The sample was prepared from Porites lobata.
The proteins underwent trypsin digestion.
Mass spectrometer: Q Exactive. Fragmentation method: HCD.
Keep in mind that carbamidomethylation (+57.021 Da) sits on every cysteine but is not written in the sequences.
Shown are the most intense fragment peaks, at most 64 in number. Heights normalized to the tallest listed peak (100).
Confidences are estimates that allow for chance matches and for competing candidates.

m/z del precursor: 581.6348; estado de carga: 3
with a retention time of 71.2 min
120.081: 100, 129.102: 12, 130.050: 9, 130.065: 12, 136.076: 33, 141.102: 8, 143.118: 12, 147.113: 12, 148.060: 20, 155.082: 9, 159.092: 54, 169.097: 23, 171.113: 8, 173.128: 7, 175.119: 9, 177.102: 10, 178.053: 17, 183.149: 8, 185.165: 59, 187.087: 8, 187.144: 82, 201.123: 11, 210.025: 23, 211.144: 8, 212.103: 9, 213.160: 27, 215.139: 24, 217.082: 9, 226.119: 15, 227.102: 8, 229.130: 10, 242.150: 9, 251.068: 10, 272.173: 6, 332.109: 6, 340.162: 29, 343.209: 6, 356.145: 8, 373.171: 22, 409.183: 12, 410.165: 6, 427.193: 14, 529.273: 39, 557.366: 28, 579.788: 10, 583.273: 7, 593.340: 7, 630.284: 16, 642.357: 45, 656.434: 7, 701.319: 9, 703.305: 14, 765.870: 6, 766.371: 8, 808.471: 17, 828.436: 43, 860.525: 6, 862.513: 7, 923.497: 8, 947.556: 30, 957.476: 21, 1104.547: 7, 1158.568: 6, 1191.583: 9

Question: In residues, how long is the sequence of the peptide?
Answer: A total of 15 residues.

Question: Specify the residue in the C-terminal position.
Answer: It is glutamate (E).

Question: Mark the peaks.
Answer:
mz,ion
120.081,imm F
130.050,y1-H2O
148.060,y1
155.082,internal PG
159.092,imm W
183.149,internal LP-CO
185.165,a2
211.144,internal LP
212.103,internal PGG
213.160,b2
226.119,internal PQ
340.162,internal PGGQ
356.145,y3-NH3
373.171,y3
427.193,internal PGGQS
529.273,y4
642.357,y5
765.870,y13^2
766.371,y13^2+i
828.436,y6
957.476,y7
1104.547,y8
1191.583,y9

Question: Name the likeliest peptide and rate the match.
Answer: VLPGGQSFEWLRPQE
P(correct): 99%